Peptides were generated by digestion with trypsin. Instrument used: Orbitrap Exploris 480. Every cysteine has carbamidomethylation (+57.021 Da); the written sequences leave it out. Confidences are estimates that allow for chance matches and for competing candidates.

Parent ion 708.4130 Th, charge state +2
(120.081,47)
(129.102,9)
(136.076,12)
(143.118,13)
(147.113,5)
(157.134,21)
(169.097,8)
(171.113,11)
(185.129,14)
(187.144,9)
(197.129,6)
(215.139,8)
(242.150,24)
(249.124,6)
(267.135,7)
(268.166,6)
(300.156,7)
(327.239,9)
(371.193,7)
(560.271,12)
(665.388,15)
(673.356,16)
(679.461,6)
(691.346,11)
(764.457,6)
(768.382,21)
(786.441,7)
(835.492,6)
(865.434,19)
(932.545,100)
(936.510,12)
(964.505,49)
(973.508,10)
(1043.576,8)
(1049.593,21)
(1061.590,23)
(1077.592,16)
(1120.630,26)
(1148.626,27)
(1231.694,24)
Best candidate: ALGLEPAVYELLK
Certainty: 99%
Close rivals: nothing close
Modifications: none | Elemental formula: C67H110N14O19 | Calculated mass: 1414.8072 Da | Share of listed intensity explained: 46% | Precursor neutral mass: 1414.811 Da | Specificity: one end was not made by the enzyme | Order not shown by the fragments: A1-L2, Y9-L12
Fragment matches: y1-H2O = 129.102 | Imm-Y = 136.076 | y1 = 147.113 | a2 = 157.134 | b2 = 185.129 | b3 = 242.150 | int(PAV) = 268.166 | int(GLE) = 300.156 | int(PAVYE) = 560.271 | y5 = 665.388 | int(PAVYEL) = 673.356 | y6 = 764.457 | y7 = 835.492 | y8 = 932.545 | y9-H2O = 1043.576 | y9 = 1061.590 | y11 = 1231.694